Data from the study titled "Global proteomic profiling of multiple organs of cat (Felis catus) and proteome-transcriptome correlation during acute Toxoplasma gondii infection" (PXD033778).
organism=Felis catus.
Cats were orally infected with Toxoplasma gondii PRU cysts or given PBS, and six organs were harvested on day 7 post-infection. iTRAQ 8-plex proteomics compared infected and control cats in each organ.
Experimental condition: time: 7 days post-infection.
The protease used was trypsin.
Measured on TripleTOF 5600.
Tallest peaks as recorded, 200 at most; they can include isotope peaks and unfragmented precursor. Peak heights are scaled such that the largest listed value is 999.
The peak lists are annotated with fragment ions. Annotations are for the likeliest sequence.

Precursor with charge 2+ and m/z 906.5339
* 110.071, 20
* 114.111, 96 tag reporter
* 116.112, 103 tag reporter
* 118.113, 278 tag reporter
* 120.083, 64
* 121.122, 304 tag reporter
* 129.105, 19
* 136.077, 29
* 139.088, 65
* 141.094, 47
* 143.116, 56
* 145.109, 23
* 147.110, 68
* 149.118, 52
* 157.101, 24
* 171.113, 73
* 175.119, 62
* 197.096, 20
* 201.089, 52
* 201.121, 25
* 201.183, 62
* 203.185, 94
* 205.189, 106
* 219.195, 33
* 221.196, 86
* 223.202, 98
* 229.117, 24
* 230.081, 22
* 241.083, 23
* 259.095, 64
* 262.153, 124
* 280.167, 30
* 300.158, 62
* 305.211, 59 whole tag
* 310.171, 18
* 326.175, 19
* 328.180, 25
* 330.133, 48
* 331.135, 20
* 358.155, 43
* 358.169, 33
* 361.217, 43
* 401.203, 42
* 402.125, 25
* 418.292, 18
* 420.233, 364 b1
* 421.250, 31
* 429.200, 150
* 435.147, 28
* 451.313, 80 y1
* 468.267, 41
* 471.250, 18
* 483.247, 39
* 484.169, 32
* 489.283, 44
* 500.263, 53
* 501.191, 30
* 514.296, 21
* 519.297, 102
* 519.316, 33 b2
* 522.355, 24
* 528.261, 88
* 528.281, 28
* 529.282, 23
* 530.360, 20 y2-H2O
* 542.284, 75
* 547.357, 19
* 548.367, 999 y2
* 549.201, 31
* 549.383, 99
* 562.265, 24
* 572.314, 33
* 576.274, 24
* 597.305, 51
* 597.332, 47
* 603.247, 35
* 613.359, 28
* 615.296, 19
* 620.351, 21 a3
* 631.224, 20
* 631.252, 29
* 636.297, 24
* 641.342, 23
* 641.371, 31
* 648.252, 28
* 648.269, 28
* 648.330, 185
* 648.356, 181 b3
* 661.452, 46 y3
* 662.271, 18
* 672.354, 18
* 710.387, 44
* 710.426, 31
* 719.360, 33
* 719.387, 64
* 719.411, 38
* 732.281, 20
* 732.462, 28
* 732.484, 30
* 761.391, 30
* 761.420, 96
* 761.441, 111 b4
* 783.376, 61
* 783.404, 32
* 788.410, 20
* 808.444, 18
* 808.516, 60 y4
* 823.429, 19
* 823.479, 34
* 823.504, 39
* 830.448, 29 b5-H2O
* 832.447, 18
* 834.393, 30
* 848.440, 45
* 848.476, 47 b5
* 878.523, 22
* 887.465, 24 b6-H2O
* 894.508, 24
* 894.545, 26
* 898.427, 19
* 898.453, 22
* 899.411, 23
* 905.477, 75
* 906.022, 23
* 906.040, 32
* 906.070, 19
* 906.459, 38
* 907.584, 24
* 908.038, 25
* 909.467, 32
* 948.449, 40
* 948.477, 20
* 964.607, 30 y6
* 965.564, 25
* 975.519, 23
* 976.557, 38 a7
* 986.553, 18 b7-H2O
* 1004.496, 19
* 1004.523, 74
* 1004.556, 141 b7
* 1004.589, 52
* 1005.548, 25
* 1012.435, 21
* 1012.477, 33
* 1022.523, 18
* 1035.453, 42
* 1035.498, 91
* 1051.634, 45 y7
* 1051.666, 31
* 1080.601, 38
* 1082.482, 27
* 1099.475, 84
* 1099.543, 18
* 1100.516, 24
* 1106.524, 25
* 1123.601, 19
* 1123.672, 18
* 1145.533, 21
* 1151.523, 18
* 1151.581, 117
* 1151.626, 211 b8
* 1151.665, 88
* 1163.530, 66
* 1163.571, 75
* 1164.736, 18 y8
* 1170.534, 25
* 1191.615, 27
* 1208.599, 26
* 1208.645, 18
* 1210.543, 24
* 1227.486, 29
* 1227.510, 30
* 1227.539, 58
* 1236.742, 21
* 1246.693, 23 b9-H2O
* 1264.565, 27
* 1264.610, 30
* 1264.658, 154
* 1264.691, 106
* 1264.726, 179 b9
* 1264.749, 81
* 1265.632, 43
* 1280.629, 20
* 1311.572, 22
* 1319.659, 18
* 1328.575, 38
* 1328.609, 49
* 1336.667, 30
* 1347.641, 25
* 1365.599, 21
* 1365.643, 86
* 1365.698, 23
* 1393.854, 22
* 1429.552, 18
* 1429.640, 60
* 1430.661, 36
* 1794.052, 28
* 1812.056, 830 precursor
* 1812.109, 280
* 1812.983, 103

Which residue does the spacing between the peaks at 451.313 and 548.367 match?
The gap is 97.054, which matches proline (P), residue mass 97.053.

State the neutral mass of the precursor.
Neutral mass: 1811.053 Da; formula: (m/z − 1.00728) × 2.

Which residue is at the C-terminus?
That is lysine (K).

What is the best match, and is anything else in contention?
[iTRAQ8plex]-DVEISGVFIPK[iTRAQ8plex]
Probability correct: 0.99

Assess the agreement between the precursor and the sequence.
Computed m/z 906.5400, giving -6.7 ppm error.